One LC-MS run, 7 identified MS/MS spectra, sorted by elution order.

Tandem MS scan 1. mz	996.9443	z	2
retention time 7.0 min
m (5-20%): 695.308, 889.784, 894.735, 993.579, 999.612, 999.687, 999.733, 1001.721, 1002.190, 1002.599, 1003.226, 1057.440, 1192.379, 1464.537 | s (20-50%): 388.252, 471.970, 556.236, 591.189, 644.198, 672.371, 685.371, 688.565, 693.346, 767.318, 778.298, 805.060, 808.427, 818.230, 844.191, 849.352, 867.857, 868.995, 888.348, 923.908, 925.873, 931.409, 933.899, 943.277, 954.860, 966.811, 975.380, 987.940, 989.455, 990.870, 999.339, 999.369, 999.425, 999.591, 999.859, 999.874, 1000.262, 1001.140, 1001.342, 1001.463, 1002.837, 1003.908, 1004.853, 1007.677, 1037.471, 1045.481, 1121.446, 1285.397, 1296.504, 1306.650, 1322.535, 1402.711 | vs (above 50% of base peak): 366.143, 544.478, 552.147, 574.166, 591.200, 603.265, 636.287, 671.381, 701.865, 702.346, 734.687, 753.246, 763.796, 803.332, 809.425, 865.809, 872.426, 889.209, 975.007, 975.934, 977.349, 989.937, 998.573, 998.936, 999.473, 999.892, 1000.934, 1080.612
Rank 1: TEC(cam)AEPPRDEHPADGALK [probable]
Intensity explained: 15% | Residues whose order the peaks leave open: T1-E5, P6-E10, P12-D14, G15-L17
Ions assigned:
y4 388.25
b5 591.20
y7 671.38
y13-NH3^2 693.35
y13^2 701.87
b7-H2O 767.32
b14^2 803.33
y8 808.43
b17^2 923.91
prec-H2O^2 987.94
b11 1322.54
y13 1402.71

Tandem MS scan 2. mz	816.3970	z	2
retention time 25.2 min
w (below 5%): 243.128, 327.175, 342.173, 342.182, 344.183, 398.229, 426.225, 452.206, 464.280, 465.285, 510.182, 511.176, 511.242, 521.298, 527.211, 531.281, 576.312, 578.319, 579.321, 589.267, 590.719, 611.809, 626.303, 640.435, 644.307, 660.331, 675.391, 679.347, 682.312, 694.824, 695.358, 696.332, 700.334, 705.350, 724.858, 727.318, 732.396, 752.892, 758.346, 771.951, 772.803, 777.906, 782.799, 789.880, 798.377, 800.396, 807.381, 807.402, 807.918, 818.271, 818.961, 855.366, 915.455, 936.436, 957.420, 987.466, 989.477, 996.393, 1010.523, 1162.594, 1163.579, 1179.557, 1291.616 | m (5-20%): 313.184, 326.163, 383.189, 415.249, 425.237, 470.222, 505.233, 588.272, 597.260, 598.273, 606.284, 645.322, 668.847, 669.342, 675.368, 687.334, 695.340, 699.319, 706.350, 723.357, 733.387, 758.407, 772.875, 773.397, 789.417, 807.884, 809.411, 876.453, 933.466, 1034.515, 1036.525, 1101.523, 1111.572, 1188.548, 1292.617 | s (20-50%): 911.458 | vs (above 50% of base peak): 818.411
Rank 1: SPGVEQTGSGGPGGGFLK [confident]
Intensity explained: 24% | Residues whose order the peaks leave open: P2-V4, G15-K18
Ions assigned:
int PGVE 383.19
b5-H2O 452.21
y4 464.28
b5 470.22
int PGVEQ 511.24
y5 521.30
y6 578.32
b6 598.27
y7 675.39
b7-NH3 682.31
y15-NH3^2 687.33
b7 699.32
y8 732.40
y17^2 772.88
y9 789.42
prec-H2O^2 807.40
prec-NH3^2 807.88
y10 876.45
y11-H2O 915.46
y11 933.47
b11 957.42
y12 1034.52
y13 1162.59
y14 1291.62
Likely interfering peptide: ELTVSNNDINEAGVR, charge 2, m/z 815.90; its peaks: y5 531.28, y6 645.32, y7 758.41, y10 1101.52, y11 1188.55

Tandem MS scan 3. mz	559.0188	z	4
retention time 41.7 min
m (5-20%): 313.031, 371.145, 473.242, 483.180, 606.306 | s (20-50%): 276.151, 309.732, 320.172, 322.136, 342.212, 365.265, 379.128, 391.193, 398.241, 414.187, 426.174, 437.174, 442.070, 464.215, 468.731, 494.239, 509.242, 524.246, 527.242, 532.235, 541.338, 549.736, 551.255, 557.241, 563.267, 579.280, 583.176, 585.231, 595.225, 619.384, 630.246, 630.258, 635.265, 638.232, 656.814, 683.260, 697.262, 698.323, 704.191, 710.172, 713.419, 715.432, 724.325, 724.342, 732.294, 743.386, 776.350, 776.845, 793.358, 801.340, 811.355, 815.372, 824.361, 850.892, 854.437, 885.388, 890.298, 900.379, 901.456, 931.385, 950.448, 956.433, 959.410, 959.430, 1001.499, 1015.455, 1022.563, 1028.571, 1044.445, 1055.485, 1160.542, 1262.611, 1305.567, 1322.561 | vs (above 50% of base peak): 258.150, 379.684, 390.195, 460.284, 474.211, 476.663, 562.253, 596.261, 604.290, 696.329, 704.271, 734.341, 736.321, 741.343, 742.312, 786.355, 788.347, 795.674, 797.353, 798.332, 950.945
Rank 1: VAYSLNGHEFNFIHDVNEK [probable]
Intensity explained: 16% | Residues whose order the peaks leave open: V1-Y3, S4-N6, G7-H8, F10-N11, D15-V16, E18-K19
Ions assigned:
y2 276.15
y3 390.20
b10-NH3^2 551.26
y5 604.29
y11^2 696.33
y6-NH3 724.33
y6 741.34
y13^2 793.36
y7 854.44
y16^2 950.45
y16^2 iso1 950.95
y8 1001.50
y10 1262.61

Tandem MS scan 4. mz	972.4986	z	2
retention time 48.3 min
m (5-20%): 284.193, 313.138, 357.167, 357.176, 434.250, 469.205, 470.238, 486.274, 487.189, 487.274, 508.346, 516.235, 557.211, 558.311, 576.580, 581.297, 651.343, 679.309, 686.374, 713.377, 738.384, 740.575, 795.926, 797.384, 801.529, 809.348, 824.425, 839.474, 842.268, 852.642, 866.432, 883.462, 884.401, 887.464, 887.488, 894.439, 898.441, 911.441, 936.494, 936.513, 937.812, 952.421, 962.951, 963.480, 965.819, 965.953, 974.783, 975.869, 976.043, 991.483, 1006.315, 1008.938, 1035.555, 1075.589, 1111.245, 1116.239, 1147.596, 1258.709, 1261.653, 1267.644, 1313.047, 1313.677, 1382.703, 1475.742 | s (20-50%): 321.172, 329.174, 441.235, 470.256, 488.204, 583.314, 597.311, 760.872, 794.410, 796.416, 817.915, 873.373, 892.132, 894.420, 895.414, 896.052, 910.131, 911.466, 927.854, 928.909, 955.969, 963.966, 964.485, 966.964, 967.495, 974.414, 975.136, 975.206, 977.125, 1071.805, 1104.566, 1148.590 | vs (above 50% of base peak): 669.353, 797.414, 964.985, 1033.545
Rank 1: NELLQAQNPPELYLSSK [probable]
Intensity explained: 29% | Residues whose order the peaks leave open: N1-L3, Q5-A6, P10-L12, S15-K17
Ions assigned:
y3 321.17
a3 329.17
b3 357.18
y4 434.25
b4 470.26
b5-NH3 581.30
y5 597.31
b6-H2O 651.34
b6 669.35
int PPELYL 713.38
y14^2 794.41
b7 797.41
a8 883.46
b8-NH3 894.44
b8 911.47
y8 936.49
prec-H2O^2 963.48
b9-NH3 991.48
y9 1033.55
y10 1147.60

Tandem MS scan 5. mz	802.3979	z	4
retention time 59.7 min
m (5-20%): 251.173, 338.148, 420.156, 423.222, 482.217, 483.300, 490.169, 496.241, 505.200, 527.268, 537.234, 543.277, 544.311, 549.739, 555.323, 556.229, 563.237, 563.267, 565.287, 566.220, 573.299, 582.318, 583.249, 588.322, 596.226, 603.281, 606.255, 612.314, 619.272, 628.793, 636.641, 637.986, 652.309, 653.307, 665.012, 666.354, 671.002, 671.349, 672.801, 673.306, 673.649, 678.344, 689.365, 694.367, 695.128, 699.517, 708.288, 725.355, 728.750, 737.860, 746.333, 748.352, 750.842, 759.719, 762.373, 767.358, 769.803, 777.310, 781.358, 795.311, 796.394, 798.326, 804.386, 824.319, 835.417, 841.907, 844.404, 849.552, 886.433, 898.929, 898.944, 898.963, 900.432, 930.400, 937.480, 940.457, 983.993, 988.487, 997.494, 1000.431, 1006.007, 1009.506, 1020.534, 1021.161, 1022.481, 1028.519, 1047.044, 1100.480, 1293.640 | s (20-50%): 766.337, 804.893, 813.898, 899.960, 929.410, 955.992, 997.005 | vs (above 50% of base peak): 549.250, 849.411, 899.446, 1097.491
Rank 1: MKETAEAFLGHPVTNAVITVPAYFNDSQR [probable]
Intensity explained: 34% | Residues whose order the peaks leave open: M1-N15, I18-T19, N25-R29
Ions assigned:
y9^2 549.25
int PVTNAV 582.32
y5 619.27
b19^3 671.00
int PAYFND 708.29
b14-NH3^2 748.35
y6 766.34
b15-H2O^2 804.89
b15^2 813.90
b16^2 849.41
b17^2 898.96
y7 929.41
b19-H2O^2 997.01
b19-NH3^2 997.49
y8 1000.43
b19^2 1006.01
b20-NH3^2 1047.04
y9 1097.49

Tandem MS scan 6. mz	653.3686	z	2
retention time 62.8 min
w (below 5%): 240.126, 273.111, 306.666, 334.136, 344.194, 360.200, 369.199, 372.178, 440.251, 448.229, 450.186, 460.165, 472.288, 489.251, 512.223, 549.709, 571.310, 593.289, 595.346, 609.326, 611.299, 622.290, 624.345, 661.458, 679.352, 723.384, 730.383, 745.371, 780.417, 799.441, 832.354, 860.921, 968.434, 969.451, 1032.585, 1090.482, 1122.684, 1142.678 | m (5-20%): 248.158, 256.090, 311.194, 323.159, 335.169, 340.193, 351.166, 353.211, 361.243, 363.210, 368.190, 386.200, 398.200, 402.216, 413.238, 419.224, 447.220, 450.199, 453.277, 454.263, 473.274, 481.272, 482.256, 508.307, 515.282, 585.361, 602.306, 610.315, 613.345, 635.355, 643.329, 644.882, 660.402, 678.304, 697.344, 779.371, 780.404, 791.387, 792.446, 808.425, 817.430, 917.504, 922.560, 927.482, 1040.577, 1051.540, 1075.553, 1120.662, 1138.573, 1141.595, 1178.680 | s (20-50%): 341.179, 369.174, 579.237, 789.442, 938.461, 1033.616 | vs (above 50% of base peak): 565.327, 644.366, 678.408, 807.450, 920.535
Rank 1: QGSLIELGFLTK [confident]
Intensity explained: 56% | Residues whose order the peaks leave open: Q1-G2, T11-K12
Ions assigned:
y2 248.16
b3-NH3 256.09
b3 273.11
y3 361.24
b4-H2O 368.19
b4-NH3 369.17
b4 386.20
int IELG 413.24
int GFLT 419.22
int ELGF 447.22
b5-H2O 481.27
b5-NH3 482.26
y4 508.31
y5 565.33
b6-H2O 610.32
b6-NH3 611.30
prec-H2O^2 644.37
y6-H2O 660.40
y6 678.41
b7-H2O 723.38
b8-H2O 780.42
y7-H2O 789.44
y7 807.45
y8 920.54
b9-H2O 927.48
y9 1033.62
b10-H2O 1040.58
y10 1120.66
b11-H2O 1141.60

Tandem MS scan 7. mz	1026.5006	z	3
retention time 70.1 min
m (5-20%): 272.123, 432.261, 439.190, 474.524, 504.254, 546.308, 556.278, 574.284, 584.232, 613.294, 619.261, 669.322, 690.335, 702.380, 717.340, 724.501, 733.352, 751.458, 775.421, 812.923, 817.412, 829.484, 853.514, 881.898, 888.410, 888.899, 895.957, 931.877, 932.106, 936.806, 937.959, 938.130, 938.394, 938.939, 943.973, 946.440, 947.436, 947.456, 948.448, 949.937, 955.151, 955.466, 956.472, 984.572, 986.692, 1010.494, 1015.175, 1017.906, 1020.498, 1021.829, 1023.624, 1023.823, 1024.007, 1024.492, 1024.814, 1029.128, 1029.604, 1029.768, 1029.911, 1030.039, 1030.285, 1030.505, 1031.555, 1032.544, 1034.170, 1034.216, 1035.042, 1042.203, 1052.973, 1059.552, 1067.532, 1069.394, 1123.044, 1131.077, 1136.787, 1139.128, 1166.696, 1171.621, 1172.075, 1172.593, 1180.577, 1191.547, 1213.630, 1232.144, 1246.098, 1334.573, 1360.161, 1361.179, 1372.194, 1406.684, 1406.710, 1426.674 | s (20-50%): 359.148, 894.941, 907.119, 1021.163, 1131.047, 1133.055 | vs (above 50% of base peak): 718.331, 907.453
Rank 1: DVGSPYVVESTGVYLSIEAASNHISAGAQR [probable]
Intensity explained: 21% | Residues whose order the peaks leave open: D1-G3, P5-Y6, S10-G12, V13-Y14, L15-A19, A20-H23, I24-R30
Ions assigned:
b3 272.12
b4 359.15
y11^2 556.28
b6 619.26
a7 690.34
y7 702.38
b7 718.33
y16^2 812.92
b8 817.41
y18^2 943.97
b9 946.44
b9 iso1 947.44
b9 iso2 948.45
prec-H2O^3 1020.50
y22^2 1131.05
y23-NH3^2 1172.08
y23^2 1180.58
b12 1191.55
y26^2 1360.16
y14-H2O 1406.71

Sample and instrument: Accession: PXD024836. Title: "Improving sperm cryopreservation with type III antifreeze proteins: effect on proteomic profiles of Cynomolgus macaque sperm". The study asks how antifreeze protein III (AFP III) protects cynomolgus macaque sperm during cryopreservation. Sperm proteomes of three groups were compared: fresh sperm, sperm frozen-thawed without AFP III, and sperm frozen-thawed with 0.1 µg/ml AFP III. Washed sperm were sonicated in lysis buffer, and protein was quantified by BCA and digested with trypsin. Peptides were separated on a 25 cm C18 column with a nanoElute UHPLC and analysed label-free on a timsTOF Pro in PASEF mode. The sample: organism: Macaca fascicularis; material: sperm. Peptides were produced with trypsin as the protease. Instrument used: timsTOF Pro.